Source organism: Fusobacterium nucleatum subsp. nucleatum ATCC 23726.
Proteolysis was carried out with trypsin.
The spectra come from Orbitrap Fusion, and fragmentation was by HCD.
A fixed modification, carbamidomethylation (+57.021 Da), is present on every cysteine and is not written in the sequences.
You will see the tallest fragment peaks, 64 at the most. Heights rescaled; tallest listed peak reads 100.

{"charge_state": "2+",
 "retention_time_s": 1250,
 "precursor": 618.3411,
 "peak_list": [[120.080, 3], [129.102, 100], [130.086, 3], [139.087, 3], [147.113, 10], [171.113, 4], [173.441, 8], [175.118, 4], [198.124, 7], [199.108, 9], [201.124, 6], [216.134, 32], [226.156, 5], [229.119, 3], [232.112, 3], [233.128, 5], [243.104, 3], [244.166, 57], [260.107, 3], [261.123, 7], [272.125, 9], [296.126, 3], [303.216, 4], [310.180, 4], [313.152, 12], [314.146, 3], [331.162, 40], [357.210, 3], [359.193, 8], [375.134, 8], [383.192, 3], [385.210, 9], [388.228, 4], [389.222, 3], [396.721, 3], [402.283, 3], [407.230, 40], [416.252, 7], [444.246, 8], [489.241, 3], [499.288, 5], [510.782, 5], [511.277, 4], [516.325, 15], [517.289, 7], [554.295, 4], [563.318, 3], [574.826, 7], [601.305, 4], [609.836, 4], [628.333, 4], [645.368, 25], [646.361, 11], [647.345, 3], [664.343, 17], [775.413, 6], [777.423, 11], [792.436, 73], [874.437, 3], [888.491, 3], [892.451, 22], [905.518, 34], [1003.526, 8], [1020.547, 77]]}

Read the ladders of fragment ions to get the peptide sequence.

Precursor m/z 618.3411, charge 2+, neutral mass 1234.668 Da.

The y series goes from the C-terminus, and its starting value is water plus a proton (19.018):
y1 147.113: +128.095 = K
y2 303.216: +156.103 = R
y3 402.283: +99.067 = V
y4 516.325: +114.042 = N
y5 645.368: +129.043 = E
y6 792.436: +147.068 = F
y7 905.518: +113.082 = L/I
y8 1020.547: +115.029 = D
Intact peptide (MH+) less the final y ion: 215.13 = possibly K + S (order not shown)

b series (read from the N-terminus; start 1.007, a proton):
b2 216.134: +215.127 = possibly K + S (order not shown)
b3 331.162: +115.028 = D
b4 444.246: +113.084 = L/I

These singly charged ions give only part of the sequence: [215.127 Da]DLFENVRK. L stands for leucine or isoleucine, which have the same mass.

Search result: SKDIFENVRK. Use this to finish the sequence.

- SK: calculated 215.127, observed 215.127
Its calculated mass is 1234.667 Da, and the precursor gives 1234.668.

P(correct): 0.99
Assignments: 120.080 = imm. F, 129.102 = y(1)-H2O, 130.086 = y(1)-NH3, 147.113 = y(1), 198.124 = b(2)-H2O, 199.108 = b(2)-NH3, 201.124 = internal-DI-CO, 216.134 = b(2), 229.119 = internal-DI, 303.216 = y(2), 313.152 = b(3)-H2O, 331.162 = b(3), 357.210 = internal-KDI, 396.721 = y(6)^2, 402.283 = y(3), 416.252 = a(4), 444.246 = b(4), 510.782 = y(8)^2, 516.325 = y(4), 574.826 = y(9)^2, 645.368 = y(5), 775.413 = y(6)-NH3, 792.436 = y(6), 888.491 = y(7)-NH3, 905.518 = y(7), 1003.526 = y(8)-NH3, 1020.547 = y(8)